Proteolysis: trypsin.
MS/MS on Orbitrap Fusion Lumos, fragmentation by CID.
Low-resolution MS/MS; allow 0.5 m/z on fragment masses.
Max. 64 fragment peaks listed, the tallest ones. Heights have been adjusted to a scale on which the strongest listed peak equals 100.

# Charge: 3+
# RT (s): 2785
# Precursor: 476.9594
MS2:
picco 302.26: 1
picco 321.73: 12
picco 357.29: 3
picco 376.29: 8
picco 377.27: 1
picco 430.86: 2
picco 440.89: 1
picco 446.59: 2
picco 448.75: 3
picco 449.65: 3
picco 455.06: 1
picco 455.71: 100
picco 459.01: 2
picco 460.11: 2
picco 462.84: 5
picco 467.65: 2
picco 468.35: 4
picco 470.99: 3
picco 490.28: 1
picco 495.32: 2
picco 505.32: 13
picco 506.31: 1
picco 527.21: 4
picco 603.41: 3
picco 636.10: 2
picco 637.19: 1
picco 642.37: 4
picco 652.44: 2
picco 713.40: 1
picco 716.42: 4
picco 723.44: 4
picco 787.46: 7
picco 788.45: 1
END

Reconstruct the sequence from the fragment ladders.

Precursor m/z 476.9594 at 3+ works out to 1427.856 Da neutral mass.

Take water plus a proton (19.018) as the start and read the y series from the C-terminus:
y1 376.29: +357.27 = K(+229.16)
y2 505.32: +129.03 = E
y3 642.37: +137.05 = H
y4 713.40: +71.03 = A
Whole peptide (MH+) minus the last y ion: 715.46 = a gap that could be E + K(+229.16), after taking off the terminal +229.16

Reading from the N-terminal end, the b series starts at a proton (1.007):
b 603.41: +602.40 = an open gap
b 716.42: +113.01 = L/I
b 787.46: +71.04 = A
Delta (MH+ - H2O - last b): 623.39 = an open gap

So far the sequence reads [gap 602.40]LAHEK(+229.16), with masses in place of the unread parts. Mass does not tell L from I, so L stands for either.

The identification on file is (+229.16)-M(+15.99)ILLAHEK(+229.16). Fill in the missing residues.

(+229.16)-M(+15.99)IL accounts for the 602.40 gap (calc. 602.366).
Total: 1427.858 Da calculated, 1427.856 Da from the precursor.

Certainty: firm, 99%
Peak annotations: {"376.29": "y_1", "505.32": "y_2", "642.37": "y_3", "321.73": "y_3++", "713.40": "y_4", "357.29": "y_4++", "603.41": "b_3", "716.42": "b_4", "787.46": "b_5", "462.84": "b_6++", "506.31": "y_2 M+1", "788.45": "b_5 M+1"}